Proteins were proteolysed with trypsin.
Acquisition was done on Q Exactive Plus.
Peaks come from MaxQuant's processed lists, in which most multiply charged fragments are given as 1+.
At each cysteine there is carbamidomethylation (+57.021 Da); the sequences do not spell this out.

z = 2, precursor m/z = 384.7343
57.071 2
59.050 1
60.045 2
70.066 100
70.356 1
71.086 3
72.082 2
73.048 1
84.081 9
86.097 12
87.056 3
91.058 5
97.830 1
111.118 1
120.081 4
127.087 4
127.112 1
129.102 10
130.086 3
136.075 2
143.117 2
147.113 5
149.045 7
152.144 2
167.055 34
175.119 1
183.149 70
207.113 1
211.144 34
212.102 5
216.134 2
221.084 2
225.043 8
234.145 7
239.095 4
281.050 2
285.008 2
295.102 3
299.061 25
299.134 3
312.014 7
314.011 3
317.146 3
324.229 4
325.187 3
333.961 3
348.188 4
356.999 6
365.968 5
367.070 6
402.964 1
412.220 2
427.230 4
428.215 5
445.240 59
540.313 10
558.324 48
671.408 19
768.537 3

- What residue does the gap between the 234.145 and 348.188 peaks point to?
  Subtraction gives 114.043, which matches the residue mass of asparagine (N) (114.043).

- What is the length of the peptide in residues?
  7 amino acid residues.

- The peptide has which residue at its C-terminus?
  Residue: lysine (K).

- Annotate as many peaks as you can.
  - 147.113: y1
- 234.145: y2
- 348.188: y3
- 445.240: y4
- 558.324: y5
- 671.408: y6
- 211.144: b2
- 324.229: b3
- 129.102: y1-H2O
- 130.086: y1-NH3
- 216.134: y2-H2O
- 427.230: y4-H2O
- 428.215: y4-NH3
- 540.313: y5-H2O
- 183.149: a2
- 212.102: PN internal
- 299.134: PNS internal
- 325.187: LPN internal
- 412.220: LPNS internal
- 60.045: imm(S)
- 70.066: imm(P)
- 84.081: imm(K-NH3)
- 86.097: imm(L/I)
- 87.056: imm(N)

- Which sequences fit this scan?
  PILPNSK (99%)

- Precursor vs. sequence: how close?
  The expected m/z is 384.7343, making the error -0.1 ppm.